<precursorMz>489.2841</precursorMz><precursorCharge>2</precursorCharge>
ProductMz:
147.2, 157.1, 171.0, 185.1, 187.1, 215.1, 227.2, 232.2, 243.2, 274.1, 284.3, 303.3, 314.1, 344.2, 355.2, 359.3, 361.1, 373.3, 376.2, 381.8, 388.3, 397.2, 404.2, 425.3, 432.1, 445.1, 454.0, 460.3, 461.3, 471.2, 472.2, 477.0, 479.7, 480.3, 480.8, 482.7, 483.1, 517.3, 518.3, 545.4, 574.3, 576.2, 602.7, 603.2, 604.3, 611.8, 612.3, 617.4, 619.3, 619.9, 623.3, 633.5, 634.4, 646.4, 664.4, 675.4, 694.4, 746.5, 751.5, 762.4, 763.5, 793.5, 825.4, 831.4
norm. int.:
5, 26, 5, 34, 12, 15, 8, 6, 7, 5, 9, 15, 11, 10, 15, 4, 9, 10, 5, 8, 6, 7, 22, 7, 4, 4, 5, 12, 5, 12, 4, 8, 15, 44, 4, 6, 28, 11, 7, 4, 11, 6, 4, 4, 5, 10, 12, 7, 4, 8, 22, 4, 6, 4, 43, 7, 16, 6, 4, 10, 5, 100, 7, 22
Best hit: ALEFLTGVK (0.99)
PTMs: none
Share of listed intensity explained: 47%
Protein match: BSD domain-containing protein (AB1Y20_019622, A0AB34JWF8)
Residues: 438-446
Organism: Prymnesium parvum
Measured neutral mass: 976.554 Da
What each peak is: 147.2 y1, 157.1 a2, 185.1 b2, 303.3 y3, 314.1 b3, 397.2 y7^2, 404.2 y4, 480.3 prec-18^2, 517.3 y5, 574.3 b5, 646.4 y6-18, 664.4 y6, 675.4 b6, 793.5 y7, 831.4 b8

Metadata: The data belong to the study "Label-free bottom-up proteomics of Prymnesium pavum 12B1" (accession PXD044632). Biological source: Prymnesium parvum. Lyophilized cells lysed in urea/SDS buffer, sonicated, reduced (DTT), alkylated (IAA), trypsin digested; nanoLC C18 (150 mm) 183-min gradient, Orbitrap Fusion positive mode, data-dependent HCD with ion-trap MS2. Experimental condition: strain: 12B1; material: lyophilized cell pellet; extract: tryptic peptides (urea/SDS lysate). The peptides come from proteins digested with trypsin. Recorded with CID fragmentation (instrument: Orbitrap Fusion). Fragment m/z values are accurate only to about 0.5.